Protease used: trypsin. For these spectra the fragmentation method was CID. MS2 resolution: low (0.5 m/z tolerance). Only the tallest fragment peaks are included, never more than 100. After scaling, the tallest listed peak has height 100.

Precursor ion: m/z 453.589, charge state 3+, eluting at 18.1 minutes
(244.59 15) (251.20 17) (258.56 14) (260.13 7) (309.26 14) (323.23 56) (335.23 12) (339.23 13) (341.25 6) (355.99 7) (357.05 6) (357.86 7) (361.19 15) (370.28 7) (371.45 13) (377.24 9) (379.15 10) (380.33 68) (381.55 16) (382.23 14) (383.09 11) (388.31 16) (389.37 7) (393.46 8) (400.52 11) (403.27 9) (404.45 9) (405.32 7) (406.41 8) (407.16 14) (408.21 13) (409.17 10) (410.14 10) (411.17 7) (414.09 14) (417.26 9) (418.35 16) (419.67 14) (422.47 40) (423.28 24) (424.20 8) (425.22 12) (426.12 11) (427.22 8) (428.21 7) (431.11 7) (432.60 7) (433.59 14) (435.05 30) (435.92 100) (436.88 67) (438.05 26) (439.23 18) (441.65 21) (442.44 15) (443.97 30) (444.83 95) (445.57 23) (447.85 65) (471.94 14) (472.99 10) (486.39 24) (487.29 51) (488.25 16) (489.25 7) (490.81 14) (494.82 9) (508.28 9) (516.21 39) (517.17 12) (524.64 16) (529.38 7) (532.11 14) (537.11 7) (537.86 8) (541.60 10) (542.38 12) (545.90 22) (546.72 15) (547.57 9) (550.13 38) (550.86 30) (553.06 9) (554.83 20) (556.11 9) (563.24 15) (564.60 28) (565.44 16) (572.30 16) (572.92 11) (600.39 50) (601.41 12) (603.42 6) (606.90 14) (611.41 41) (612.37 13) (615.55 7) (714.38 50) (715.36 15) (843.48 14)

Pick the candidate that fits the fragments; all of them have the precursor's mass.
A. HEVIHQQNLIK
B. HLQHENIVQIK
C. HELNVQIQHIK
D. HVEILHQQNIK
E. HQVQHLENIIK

Choice B, HLQHENIVQIK. Matches (b and y ions) = 9 for A, 22 for B, 9 for C, 5 for D and 9 for E.

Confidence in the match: 99%
Peaks accounted for: 251.20 b2, 260.13 y2, 323.23 b5(2+), 357.86 y6(2+), 379.15 b3, 380.33 b6(2+), 388.31 y3, 422.47 y7(2+), 447.85 prec-18(3+), 486.39 b8(2+), 487.29 y4, 488.25 y4+i, 490.81 y8(2+), 516.21 b4, 517.17 b4+i, 550.13 b9(2+), 554.83 y9(2+), 600.39 y5, 601.41 y5+i, 606.90 b10(2+), 611.41 y10(2+), 714.38 y6, 715.36 y6+i, 843.48 y7